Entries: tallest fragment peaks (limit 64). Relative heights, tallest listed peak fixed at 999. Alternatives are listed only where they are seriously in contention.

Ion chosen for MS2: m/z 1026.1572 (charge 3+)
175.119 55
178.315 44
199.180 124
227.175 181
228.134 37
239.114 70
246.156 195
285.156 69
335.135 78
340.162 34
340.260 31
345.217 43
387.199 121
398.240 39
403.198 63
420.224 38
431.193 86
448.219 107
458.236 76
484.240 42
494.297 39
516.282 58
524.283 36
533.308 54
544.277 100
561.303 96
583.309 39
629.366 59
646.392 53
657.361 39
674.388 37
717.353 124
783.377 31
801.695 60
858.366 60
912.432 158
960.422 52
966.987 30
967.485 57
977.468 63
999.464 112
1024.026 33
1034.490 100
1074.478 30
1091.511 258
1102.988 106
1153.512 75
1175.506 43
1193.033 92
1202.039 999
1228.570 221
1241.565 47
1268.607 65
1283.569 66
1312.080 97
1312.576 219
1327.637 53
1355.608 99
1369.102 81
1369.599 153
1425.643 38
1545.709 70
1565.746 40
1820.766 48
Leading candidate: unknown

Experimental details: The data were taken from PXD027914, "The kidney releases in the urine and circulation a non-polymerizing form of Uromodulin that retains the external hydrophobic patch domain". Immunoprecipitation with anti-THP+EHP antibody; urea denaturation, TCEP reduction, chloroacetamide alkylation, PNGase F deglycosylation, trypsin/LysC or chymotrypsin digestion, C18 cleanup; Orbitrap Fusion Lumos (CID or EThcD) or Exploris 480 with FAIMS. The sample: organism: Homo sapiens; method: Orbitrap Fusion Lumos, trypsin digest, EThcD. Digested with trypsin. Precursor fragmentation: HCD.